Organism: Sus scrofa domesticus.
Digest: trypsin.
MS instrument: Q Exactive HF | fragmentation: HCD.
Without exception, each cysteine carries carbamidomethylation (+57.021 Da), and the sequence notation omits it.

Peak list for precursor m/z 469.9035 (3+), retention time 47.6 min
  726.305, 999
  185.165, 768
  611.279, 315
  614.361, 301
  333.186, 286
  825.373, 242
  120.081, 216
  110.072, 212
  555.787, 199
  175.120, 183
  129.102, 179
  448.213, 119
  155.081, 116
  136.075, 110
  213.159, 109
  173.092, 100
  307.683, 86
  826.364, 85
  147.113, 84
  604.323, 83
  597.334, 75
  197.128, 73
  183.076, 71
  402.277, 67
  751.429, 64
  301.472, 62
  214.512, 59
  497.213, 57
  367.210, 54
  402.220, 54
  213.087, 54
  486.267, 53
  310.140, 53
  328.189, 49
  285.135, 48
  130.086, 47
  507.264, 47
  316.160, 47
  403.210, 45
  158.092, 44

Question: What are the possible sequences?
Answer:
1. EAPPDFHPDRVK: 99%

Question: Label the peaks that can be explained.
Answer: 147.113 = y1; 402.277 = y3; 614.361 = y5; 307.683 = y5++; 751.429 = y6; 507.264 = y8++; 555.787 = y9++; 604.323 = y10++; 403.210 = y10+++; 129.102 = y1-H2O; 130.086 = y1-NH3; 597.334 = y5-NH3; 367.210 = y6-H2O++; 183.076 = b2-H2O; 173.092 = a2; 310.140 = internal-PPD; 497.213 = internal-PDFH; 110.072 = Imm-H; 120.081 = Imm-F
Probable second peptide in the scan: LVDYDSAR (2+), giving 175.120 = y1; 213.159 = b2; 328.189 = b3; 333.186 = y3; 448.213 = y4; 611.279 = y5; 726.305 = y6; 825.373 = y7